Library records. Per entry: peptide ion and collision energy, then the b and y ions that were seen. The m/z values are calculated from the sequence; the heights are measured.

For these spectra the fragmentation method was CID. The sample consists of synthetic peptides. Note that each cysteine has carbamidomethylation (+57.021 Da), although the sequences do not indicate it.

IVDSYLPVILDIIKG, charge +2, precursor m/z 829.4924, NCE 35
- 317.218, 1 y3
- 328.187, 2 b3
- 415.219, 2 b4
- 430.302, 1 y4
- 545.329, 6 y5
- 578.282, 11 b5
- 658.413, 7 y6
- 691.366, 29 b6
- 771.497, 5 y7
- 772.950, 3 y14(2+)
- 788.419, 1 b7
- 791.976, 2 b14(2+)
- 870.566, 2 y8
- 887.487, 3 b8
- 967.619, 100 y9
- 1000.571, 5 b9
- 1080.703, 41 y10
- 1113.655, 5 b10
- 1228.682, 2 b11
- 1243.766, 7 y11
- 1330.798, 4 y12
- 1341.766, 3 b12
- 1445.825, 11 y13
- 1454.850, 8 b13

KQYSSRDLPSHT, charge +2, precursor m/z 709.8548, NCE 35
- 257.161, 6 b2
- 344.156, 1 y3
- 420.224, 3 b3
- 433.212, 1 b7(2+)
- 441.209, 11 y4
- 500.246, 1 y9(2+)
- 507.256, 3 b4
- 538.280, 3 b9(2+)
- 554.293, 18 y5
- 581.778, 6 y10(2+)
- 594.288, 8 b5
- 645.807, 37 y11(2+)
- 650.326, 100 b11(2+)
- 669.320, 20 y6
- 750.389, 1 b6
- 825.421, 1 y7
- 865.416, 32 b7
- 912.453, 3 y8
- 978.500, 31 b8
- 999.485, 8 y9
- 1075.553, 3 b9
- 1162.549, 17 y10
- 1290.607, 3 y11

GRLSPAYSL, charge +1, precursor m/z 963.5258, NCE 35
- 327.214, 6 b3
- 382.197, 6 y3
- 414.246, 17 b4
- 550.287, 89 y5
- 582.336, 11 b6
- 637.319, 22 y6
- 745.399, 39 b7
- 750.403, 6 y7
- 832.431, 100 b8
- 906.504, 6 y8

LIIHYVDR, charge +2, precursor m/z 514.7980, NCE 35
- 175.119, 12 y1
- 227.175, 22 b2
- 290.146, 3 y2
- 340.259, 3 b3
- 345.172, 59 y5(2+)
- 389.214, 15 y3
- 401.714, 100 y6(2+)
- 427.742, 3 b7(2+)
- 458.256, 15 y7(2+)
- 477.318, 17 b4
- 552.278, 64 y4
- 640.382, 8 b5
- 689.337, 63 y5
- 739.450, 3 b6
- 802.421, 60 y6
- 854.477, 16 b7
- 915.505, 2 y7